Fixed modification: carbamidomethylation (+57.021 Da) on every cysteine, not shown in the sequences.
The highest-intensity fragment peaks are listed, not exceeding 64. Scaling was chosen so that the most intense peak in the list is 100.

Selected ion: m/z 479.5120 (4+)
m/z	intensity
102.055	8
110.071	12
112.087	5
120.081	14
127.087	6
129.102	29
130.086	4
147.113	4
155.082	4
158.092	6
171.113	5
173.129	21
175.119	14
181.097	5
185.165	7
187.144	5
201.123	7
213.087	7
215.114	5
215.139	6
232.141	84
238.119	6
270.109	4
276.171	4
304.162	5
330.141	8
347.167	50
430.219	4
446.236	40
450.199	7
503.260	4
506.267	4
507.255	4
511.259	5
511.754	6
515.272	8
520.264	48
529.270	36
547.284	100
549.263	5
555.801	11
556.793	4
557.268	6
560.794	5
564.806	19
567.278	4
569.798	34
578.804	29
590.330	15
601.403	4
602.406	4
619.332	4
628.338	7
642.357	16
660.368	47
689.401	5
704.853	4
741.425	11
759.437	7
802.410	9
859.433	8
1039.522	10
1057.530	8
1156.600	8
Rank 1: KFKDAPDGPTVVLTVDGR
How sure: 99%
Alternative assignments: -
Modifications: none | Chemical formula: C85H139N23O27 | Calculated mass: 1914.0211 Da | Precursor mass error: -1.1 ppm | Share of listed intensity explained: 79% | Source protein: Coagulation factor XII (F12, Q80YC5) | Position in protein: 28-45 | Observed mass: 1914.019 Da | Residues the ladder does not order: K1-F2, K3-A5, P6-D7, P9-T10
Matched peaks: 547.284 -> y5; 232.141 -> y2; 347.167 -> y3; 520.264 -> b10-H2O^2+; 660.368 -> y6; 446.236 -> y4; 529.270 -> b10^2+; 569.798 -> b11-H2O^2+; 578.804 -> b11^2+; 173.129 -> int. TV-CO; 642.357 -> y6-H2O; 590.330 -> b5; 175.119 -> y1; 120.081 -> immonium F; 741.425 -> y7-H2O; 1039.522 -> b10-H2O; 802.410 -> b7; 859.433 -> b8; 1156.600 -> b11; 330.141 -> y3-NH3; 1057.530 -> b10; 628.338 -> b12^2+; 201.123 -> int. TV; 213.087 -> int. PD; 759.437 -> y7; 158.092 -> y1-NH3; 215.139 -> int. LT; 127.087 -> int. GP-CO; 215.114 -> y2-NH3; 187.144 -> int. LT-CO; 112.087 -> immonium R-NH3; 270.109 -> int. PDG; 276.171 -> b2; 155.082 -> int. GP; 619.332 -> b12-H2O^2+; 567.278 -> int. PDGPTV; 430.219 -> b8^2+

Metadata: The sample was sourced from Mus musculus. Sample conditions: material: blood plasma. Enzyme used for proteolysis: trypsin. The experiment used HCD for fragmentation.